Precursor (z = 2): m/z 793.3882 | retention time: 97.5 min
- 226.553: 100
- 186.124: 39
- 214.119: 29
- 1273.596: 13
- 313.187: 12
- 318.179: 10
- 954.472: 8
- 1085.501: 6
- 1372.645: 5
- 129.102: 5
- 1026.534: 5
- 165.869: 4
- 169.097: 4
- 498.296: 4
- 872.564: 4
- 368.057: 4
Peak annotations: 318.179 [y(3)] | 954.472 [y(8)] | 1085.501 [y(9)] | 1273.596 [y(11)] | 1372.645 [y(12)] | 214.119 [b(2)] | 313.187 [b(3)] | 129.102 [y(1)-H2O] | 186.124 [a(2)]
Hits:
  NVVSTMFNDFINGK: high
Modified residues: none
Calculated mass: 1584.7606 Da
Precursor mass error: +0.8 ppm
Share of listed intensity explained: 50%
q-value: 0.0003
Order not shown by the fragments: N1-V2, S4-T5, F7-I11, N12-K14

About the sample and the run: Taxonomy: Fervidobacterium gondwanense DSM 13020. Sample details: strain: DSM 13020; genome: CP126501. Protease used: trypsin. Mass spectrometer: Orbitrap Exploris 480.